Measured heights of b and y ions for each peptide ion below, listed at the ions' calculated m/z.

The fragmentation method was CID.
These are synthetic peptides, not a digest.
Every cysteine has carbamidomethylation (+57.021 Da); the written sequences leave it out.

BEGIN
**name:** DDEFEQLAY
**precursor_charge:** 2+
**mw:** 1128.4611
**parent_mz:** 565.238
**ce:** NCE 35
948.39 : 100 = b8, 494.26 : 57 = y4, 182.08 : 47 = y1, 636.21 : 40 = b5, 764.27 : 21 = b6, 877.36 : 19 = b7
366.20 : 18 = y3, 507.17 : 13 = b4, 253.12 : 9 = y2, 360.10 : 8 = b3, 623.30 : 8 = y5, 770.37 : 5 = y6
231.06 : 2 = b2, 899.41 : 1 = y7
END

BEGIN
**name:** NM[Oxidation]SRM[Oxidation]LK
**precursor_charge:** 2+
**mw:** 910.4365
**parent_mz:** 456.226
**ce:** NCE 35
765.34 : 100 = b6, 407.23 : 89 = y3, 650.37 : 78 = y5, 399.20 : 68 = y6 2+, 262.09 : 35 = b2, 652.25 : 28 = b5
147.11 : 26 = y1, 326.63 : 19 = b5 2+, 505.22 : 15 = b4, 260.20 : 15 = y2, 563.33 : 9 = y4, 349.12 : 7 = b3
253.11 : 6 = b4 2+, 797.40 : 5 = y6, 282.17 : 3 = y4 2+
END

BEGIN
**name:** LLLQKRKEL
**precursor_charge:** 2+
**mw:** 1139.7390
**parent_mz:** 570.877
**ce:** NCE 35
514.33 : 100 = y8 2+, 457.79 : 88 = y7 2+, 505.33 : 49 = b8 2+, 440.81 : 25 = b7 2+, 914.58 : 24 = y7, 801.49 : 20 = y6
673.44 : 19 = y5, 545.34 : 18 = y4, 227.18 : 17 = b2, 401.25 : 12 = y6 2+, 752.51 : 9 = b6, 880.61 : 6 = b7
389.24 : 4 = y3, 340.26 : 4 = b3, 468.32 : 2 = b4, 1027.66 : 1 = y8, 1009.65 : 1 = b8, 298.71 : 1 = b5 2+
337.22 : 1 = y5 2+, 596.41 : 1 = b5
END

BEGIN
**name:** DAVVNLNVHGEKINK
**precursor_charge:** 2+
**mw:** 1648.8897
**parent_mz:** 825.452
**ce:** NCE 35
767.94 : 100 = y14 2+, 1038.57 : 68 = y9, 688.40 : 65 = y6, 1148.57 : 50 = b11, 1265.70 : 50 = y11, 962.51 : 46 = b9
682.89 : 39 = y12 2+, 1151.65 : 37 = y10, 752.40 : 35 = b14 2+, 732.42 : 30 = y13 2+, 924.53 : 29 = y8, 502.33 : 27 = y4
612.34 : 26 = b6, 1364.76 : 24 = y12, 1276.66 : 24 = b12, 286.14 : 22 = b3, 695.38 : 22 = b13 2+, 374.24 : 17 = y3
633.35 : 15 = y11 2+, 1389.75 : 15 = b13, 261.16 : 13 = y2, 385.21 : 11 = b4, 726.38 : 9 = b7, 1019.53 : 9 = b10
499.25 : 7 = b5, 631.38 : 7 = y5, 576.33 : 7 = y10 2+, 638.84 : 5 = b12 2+, 1503.79 : 5 = b14, 510.27 : 1 = b10 2+
481.76 : 1 = b9 2+, 1463.83 : 1 = y13, 519.79 : 1 = y9 2+, 825.45 : 1 = b8, 825.46 : 1 = y7
END

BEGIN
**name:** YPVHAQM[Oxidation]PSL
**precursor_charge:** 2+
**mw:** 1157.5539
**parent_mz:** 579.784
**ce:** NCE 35
843.38 : 100 = b7, 514.24 : 75 = b9 2+, 316.19 : 52 = y3, 696.35 : 21 = b6, 463.22 : 13 = y4, 497.25 : 10 = b4
799.38 : 9 = y7, 498.25 : 8 = y9 2+, 422.19 : 8 = b7 2+, 470.72 : 6 = b8 2+, 568.29 : 5 = b5, 360.19 : 4 = b3
898.45 : 4 = y8, 219.13 : 3 = y2, 662.32 : 3 = y6, 261.12 : 2 = b2, 591.28 : 2 = y5, 1027.47 : 1 = b9
995.50 : 1 = y9, 400.19 : 1 = y7 2+, 940.43 : 1 = b8
END

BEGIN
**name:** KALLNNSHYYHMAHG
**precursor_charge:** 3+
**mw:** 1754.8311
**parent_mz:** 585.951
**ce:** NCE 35
814.38 : 100 = y14 2+, 551.73 : 43 = y9 2+, 552.23 : 43 = y5, 778.86 : 27 = y13 2+, 722.31 : 24 = y12 2+, 772.38 : 20 = b13 2+
878.36 : 17 = y7, 878.48 : 17 = b8, 439.68 : 16 = y7 2+, 439.75 : 16 = b8 2+, 715.30 : 15 = y6, 521.28 : 11 = b9 2+
736.86 : 11 = b12 2+, 671.34 : 9 = b11 2+, 665.77 : 8 = y11 2+, 741.43 : 8 = b7, 213.10 : 7 = y2, 508.21 : 5 = y8 2+
415.18 : 4 = y4, 540.35 : 4 = b5, 426.31 : 4 = b4, 602.81 : 4 = b10 2+, 284.14 : 3 = y3, 1015.42 : 2 = y8
608.75 : 2 = y10 2+, 654.39 : 2 = b6, 313.22 : 1 = b3, 200.14 : 1 = b2, 1041.55 : 1 = b9, 276.62 : 1 = y5 2+
1102.45 : 1 = y9, 358.15 : 1 = y6 2+, 1204.61 : 1 = b10, 371.22 : 1 = b7 2+, 1216.50 : 1 = y10, 1330.54 : 1 = y11
208.09 : 1 = y4 2+, 1443.62 : 1 = y12
END

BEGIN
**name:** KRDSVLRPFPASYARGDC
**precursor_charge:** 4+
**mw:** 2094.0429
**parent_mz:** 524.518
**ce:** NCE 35
634.37 : 100 = b11 2+, 423.25 : 68 = b11 3+, 578.24 : 50 = y5, 550.32 : 48 = b9 2+, 452.26 : 39 = b12 3+, 677.88 : 33 = b12 2+
582.33 : 27 = b15 3+, 399.57 : 26 = b10 3+, 400.23 : 26 = b3, 828.33 : 23 = y7, 414.67 : 21 = y7 2+, 741.30 : 19 = y6
507.20 : 18 = y4, 371.15 : 18 = y6 2+, 759.41 : 15 = b13 2+, 179.05 : 8 = y1, 601.33 : 5 = b16 3+, 351.10 : 3 = y3
506.61 : 3 = b13 3+, 367.22 : 3 = b9 3+, 530.29 : 3 = b14 3+, 656.32 : 3 = y17 3+, 289.62 : 3 = y5 2+, 899.37 : 2 = y8
848.42 : 2 = y15 2+, 428.26 : 2 = b7 2+, 200.62 : 2 = b3 2+, 698.82 : 2 = y12 2+, 293.67 : 2 = b5 2+, 294.08 : 2 = y2
498.71 : 1 = y9 2+, 755.37 : 1 = y13 2+, 586.33 : 1 = b5, 620.77 : 1 = y11 2+, 699.41 : 1 = b6, 476.79 : 1 = b8 2+
604.29 : 1 = y16 3+, 901.49 : 1 = b16 2+, 285.20 : 1 = b2, 350.21 : 1 = b6 2+, 572.25 : 1 = y10 2+, 794.93 : 1 = b14 2+
254.10 : 1 = y4 2+, 318.19 : 1 = b8 3+, 244.13 : 1 = b4 2+, 163.09 : 1 = b4 3+, 233.81 : 1 = b6 3+, 872.98 : 1 = b15 2+
952.57 : 1 = b8, 1196.69 : 1 = b10, 996.42 : 1 = y9
END

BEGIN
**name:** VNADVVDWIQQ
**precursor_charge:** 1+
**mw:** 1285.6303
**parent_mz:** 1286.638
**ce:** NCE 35
1012.51 : 100 = b9, 899.43 : 48 = b8, 1140.57 : 45 = b10, 689.33 : 9 = y5, 574.30 : 9 = y4, 713.35 : 8 = b7
788.39 : 8 = y6, 499.25 : 6 = b5, 598.32 : 4 = b6, 1073.53 : 4 = y9, 400.18 : 3 = b4, 887.46 : 2 = y7
1002.49 : 1 = y8, 388.22 : 1 = y3, 1187.57 : 1 = y10
END

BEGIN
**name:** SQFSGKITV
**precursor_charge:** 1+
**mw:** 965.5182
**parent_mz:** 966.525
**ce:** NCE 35
748.40 : 100 = b7, 849.45 : 30 = b8, 635.31 : 21 = b6, 751.43 : 8 = y7, 507.22 : 6 = b5, 604.37 : 5 = y6
450.20 : 3 = b4, 517.33 : 3 = y5, 363.17 : 3 = b3, 460.31 : 2 = y4, 879.49 : 1 = y8, 332.22 : 1 = y3
END